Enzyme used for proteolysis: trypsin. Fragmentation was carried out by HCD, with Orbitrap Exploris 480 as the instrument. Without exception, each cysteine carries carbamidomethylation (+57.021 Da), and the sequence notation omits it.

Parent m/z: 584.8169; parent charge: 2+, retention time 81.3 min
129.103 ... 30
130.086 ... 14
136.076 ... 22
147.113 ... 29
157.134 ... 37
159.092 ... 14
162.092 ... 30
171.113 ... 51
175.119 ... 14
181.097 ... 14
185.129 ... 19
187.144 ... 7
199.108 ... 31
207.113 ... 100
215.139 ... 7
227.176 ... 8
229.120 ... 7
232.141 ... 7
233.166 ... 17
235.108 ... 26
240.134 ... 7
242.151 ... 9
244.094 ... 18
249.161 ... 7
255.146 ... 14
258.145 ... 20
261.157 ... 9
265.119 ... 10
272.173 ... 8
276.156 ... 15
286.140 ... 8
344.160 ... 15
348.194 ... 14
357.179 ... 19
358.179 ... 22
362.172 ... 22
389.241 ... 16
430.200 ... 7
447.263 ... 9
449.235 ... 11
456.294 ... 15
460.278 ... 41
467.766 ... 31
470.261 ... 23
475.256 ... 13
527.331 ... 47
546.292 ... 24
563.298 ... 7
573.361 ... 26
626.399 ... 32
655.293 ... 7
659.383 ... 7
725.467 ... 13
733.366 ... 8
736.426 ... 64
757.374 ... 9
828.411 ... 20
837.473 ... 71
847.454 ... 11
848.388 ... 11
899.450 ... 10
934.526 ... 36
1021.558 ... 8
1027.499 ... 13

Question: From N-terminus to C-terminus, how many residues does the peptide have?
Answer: Its length is 10 residues.

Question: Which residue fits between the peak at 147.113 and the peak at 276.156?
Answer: The observed gap, 129.043, agrees with the residue mass of glutamate (E), 129.043.

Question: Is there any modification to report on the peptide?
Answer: No modifications to list.

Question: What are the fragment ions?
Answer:
- 147.113: y1
- 276.156: y2
- 389.241: y3
- 460.278: y4
- 573.361: y5
- 736.426: y6
- 837.473: y7
- 934.526: y8
- 467.766: y8 2+
- 1021.558: y9
- 235.108: b2
- 129.103: y1-H2O
- 130.086: y1-NH3
- 258.145: y2-H2O
- 207.113: a2
- 157.134: internal IA-CO
- 171.113: internal PT-CO
- 181.097: internal PT-H2O
- 185.129: internal IA
- 199.108: internal PT
- 265.119: internal TY
- 286.140: internal SPT
- 344.160: internal PTY-H2O
- 348.194: internal YIA
- 362.172: internal PTY
- 475.256: internal PTYI
- 546.292: internal PTYIA
- 136.076: imm. Y

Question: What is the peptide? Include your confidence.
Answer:
1) FSPTYIAIEK [99%]
Another precursor seems to contribute: KIQEEEAAQVVAALPR, 3+, precursor 584.66. Ions: y1 175.119, y2 272.173, y4 456.294, y5 527.331, y6 626.399, y7 725.467, b6 757.374, b7 828.411, b8 899.450